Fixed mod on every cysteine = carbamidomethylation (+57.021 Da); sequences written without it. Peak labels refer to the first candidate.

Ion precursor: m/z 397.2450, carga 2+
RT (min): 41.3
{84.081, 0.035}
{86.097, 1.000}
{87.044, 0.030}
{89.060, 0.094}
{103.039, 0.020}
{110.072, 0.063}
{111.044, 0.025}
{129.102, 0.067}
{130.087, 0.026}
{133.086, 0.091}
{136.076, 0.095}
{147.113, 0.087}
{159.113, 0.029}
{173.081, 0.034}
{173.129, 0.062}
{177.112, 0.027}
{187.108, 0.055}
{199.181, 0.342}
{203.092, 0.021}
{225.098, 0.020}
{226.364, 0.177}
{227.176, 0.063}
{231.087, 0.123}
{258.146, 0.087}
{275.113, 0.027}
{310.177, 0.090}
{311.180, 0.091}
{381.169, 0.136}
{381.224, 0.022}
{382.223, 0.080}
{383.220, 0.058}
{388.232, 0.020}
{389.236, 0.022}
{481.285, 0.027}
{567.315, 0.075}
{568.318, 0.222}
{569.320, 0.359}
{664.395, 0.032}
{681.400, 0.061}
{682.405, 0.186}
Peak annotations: y1 at 147.113 | y5 at 567.315 | b2 at 227.176 | y1-H2O at 129.102 | y1-NH3 at 130.087 | y2-NH3 at 187.108 | a2 at 199.181 | parent-H2O²⁺ at 388.232 | imm(K-NH3) at 84.081 | imm(L/I) at 86.097 | imm(Y) at 136.076
Assignment: LLSLYGK
Assignment confidence: 0.45

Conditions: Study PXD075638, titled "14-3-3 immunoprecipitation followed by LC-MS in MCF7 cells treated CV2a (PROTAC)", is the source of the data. The sample was obtained from Homo sapiens. Sample conditions: strain: MCF7; material: cells; extract: pan-14-3-3 immunoprecipitation. The protease used was trypsin. Instrument = Orbitrap Exploris 480; fragmentation = HCD.